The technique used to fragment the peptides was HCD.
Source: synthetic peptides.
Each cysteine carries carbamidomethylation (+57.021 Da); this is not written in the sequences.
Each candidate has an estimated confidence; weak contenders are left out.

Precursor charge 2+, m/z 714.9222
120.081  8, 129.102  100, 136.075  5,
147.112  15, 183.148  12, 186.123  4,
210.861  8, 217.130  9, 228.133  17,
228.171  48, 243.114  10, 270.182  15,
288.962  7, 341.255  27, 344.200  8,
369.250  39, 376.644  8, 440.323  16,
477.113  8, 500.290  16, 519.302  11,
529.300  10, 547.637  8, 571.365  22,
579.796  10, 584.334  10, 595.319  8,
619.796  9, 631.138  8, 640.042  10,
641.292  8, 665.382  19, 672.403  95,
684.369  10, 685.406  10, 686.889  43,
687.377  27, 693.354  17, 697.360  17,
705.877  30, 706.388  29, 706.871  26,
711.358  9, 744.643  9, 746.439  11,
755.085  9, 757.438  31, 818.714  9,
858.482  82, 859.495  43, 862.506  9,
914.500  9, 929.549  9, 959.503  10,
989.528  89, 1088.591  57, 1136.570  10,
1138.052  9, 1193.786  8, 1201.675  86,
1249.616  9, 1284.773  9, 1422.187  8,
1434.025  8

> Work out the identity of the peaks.
y(6) = 672.403; y(7) +W = 858.482; y(8) +M = 989.528; y(9) +V = 1088.591; y(10) +L = 1201.675; y(11)^2 +K = 665.382; b(2) +VK = 228.171; b(3) +L = 341.255; b(4) +V = 440.323; b(5) +M = 571.365; b(6) +W = 757.438; b(9)-NH3^2 = 519.302; int LVM = 344.200

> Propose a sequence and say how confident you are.
1) VKLVMWPLSSLR: 99%

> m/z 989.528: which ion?
m/z 989.528 is assigned as y(8), that is, the last 8 residues (MWPLSSLR), charge 1+.